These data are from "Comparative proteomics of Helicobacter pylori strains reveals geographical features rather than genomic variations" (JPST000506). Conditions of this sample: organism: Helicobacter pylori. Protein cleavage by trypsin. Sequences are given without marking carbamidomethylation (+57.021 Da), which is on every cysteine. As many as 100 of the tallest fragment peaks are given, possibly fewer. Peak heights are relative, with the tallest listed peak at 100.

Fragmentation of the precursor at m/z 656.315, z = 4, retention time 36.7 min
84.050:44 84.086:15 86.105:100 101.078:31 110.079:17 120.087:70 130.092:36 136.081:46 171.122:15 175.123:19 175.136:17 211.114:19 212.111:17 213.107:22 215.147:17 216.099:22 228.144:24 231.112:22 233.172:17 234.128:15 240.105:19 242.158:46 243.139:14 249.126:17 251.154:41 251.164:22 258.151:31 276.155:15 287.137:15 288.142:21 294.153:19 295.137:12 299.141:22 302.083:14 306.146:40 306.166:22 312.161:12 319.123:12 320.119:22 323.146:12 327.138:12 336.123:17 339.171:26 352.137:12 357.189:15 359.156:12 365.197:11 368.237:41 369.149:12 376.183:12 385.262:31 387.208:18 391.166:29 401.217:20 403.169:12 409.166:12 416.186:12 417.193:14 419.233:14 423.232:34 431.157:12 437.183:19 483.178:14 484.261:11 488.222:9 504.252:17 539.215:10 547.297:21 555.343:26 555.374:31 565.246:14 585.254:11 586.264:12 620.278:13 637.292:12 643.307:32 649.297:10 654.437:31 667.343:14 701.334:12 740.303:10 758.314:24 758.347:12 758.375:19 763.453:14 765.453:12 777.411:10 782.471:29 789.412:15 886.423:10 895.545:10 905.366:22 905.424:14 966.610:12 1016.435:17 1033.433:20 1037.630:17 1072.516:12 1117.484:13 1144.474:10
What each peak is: y(3) at 423.232 | y(5) at 643.307 | b(5) at 547.297 | y(8)-NH3 at 1016.435 | y(3)++ at 212.111 | b(7) at 789.412 | y(2) at 276.155 | b(3)-NH3 at 312.161 | y(6) at 758.347 | b(8)-NH3 at 886.423 | y(9)-NH3 at 1144.474
Leading candidate: LQSAFLENLSQTEQQFDGYFEK, probability 90%
Chemical formula: C118H172N28O40
Theoretical neutral mass: 2621.2286 Da
Intensity explained: 10%
Bonds covered: 6 of 21
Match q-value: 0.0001
Stretches of unproven order: L1-F5, L6-E7, N8-F16, G18-Y19, E21-K22